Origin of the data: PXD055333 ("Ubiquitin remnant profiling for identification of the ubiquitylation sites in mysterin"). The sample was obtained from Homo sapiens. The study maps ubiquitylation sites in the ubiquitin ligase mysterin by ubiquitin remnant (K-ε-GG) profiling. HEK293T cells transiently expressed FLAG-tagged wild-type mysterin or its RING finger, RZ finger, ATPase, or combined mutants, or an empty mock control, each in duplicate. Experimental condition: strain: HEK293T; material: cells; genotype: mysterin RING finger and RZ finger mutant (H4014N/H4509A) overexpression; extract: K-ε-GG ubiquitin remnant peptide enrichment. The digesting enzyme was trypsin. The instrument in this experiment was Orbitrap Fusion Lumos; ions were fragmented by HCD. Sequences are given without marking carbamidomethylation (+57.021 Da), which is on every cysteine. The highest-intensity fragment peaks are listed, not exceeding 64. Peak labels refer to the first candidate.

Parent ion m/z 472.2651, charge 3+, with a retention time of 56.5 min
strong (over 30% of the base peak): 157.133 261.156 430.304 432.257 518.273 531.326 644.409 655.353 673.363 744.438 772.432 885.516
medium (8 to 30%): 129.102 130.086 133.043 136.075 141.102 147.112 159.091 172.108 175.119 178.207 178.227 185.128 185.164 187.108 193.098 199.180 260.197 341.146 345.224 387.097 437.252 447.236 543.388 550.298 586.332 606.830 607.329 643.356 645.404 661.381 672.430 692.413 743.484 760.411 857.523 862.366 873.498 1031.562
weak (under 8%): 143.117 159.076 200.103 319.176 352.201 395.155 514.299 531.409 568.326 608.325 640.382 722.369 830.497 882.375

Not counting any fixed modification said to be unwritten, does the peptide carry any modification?
Yes, the peptide carries a diglycine remnant of ubiquitin on K8.

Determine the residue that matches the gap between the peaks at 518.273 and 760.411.
Spacing 242.138 -> lysine (K) with a diglycine remnant of ubiquitin, residue mass 242.138.

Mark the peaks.
147.112 is y1+ | 261.156 is y3+ | 447.236 is y4+ | 518.273 is y5+ | 760.411 is y6+ | 873.498 is y7+ | 437.252 is y7++ | 1031.562 is y9+ | 185.128 is b2+ | 129.102 is y1-H2O+ | 130.086 is y1-NH3+ | 187.108 is y2-NH3+ | 606.830 is y11-H2O++ | 157.133 is a2+ | 514.299 is SALK(+114.04) internal | 159.091 is Imm-W | 607.329 is y11-H2O++ 13C

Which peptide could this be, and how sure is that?
ALQASALK(+114.04)AWGGK (confidence 99%)